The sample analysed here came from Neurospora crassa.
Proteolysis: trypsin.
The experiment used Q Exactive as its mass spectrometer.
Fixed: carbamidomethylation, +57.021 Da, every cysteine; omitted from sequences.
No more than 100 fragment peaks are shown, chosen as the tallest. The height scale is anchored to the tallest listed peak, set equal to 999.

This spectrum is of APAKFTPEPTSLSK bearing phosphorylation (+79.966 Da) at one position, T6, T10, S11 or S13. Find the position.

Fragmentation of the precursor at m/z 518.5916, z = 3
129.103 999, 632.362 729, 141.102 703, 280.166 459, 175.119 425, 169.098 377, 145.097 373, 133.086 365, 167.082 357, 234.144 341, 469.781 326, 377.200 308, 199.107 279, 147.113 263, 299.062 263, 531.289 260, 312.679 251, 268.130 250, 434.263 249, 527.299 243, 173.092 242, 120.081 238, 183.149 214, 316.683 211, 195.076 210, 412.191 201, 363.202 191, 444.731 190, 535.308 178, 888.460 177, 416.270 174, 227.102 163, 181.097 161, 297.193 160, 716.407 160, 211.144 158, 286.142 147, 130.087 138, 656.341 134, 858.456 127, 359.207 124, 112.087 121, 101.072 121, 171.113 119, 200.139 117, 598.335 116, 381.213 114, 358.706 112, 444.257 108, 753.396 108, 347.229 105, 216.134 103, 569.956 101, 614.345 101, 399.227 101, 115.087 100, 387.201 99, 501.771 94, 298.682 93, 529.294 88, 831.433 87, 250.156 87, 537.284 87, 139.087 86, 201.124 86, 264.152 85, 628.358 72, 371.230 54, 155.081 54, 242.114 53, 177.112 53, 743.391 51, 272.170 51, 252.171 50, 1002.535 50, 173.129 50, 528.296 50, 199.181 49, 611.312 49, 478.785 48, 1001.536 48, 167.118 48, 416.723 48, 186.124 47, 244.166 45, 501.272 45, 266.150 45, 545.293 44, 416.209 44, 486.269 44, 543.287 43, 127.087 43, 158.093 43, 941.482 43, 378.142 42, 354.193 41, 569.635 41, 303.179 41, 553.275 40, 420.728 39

The modification must be on T6, not on T10, to fit y6++ at 316.683, y5 at 535.308 and y6 at 632.362. Checked against y6++ at 316.683, y4 at 434.263 and y6 at 632.362: T6 fits, no fit for S11. Checked against y2 at 234.144, y4 at 434.263 and y6 at 632.362: T6 fits, no fit for S13. Modification site T6, peptide APAKFT[+79.9663]PEPTSLSK.

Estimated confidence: 99%
Interpreted peaks: 129.103 -> y1-H2O; 632.362 -> y6; 141.102 -> a2; 169.098 -> b2; 234.144 -> y2; 147.113 -> y1; 268.130 -> internal-PTS-H2O; 434.263 -> y4; 120.081 -> imm(F); 316.683 -> y6++; 535.308 -> y5; 297.193 -> internal-PAK; 286.142 -> internal-PTS; 130.087 -> y1-NH3; 858.456 -> y8; 598.335 -> b6-H3PO4; 381.213 -> y7++; 347.229 -> y3; 216.134 -> y2-H2O; 614.345 -> y6-H2O; 399.227 -> internal-PTSL; 743.391 -> y7-H2O; 941.482 -> y9-H3PO4; 420.728 -> y8-H2O++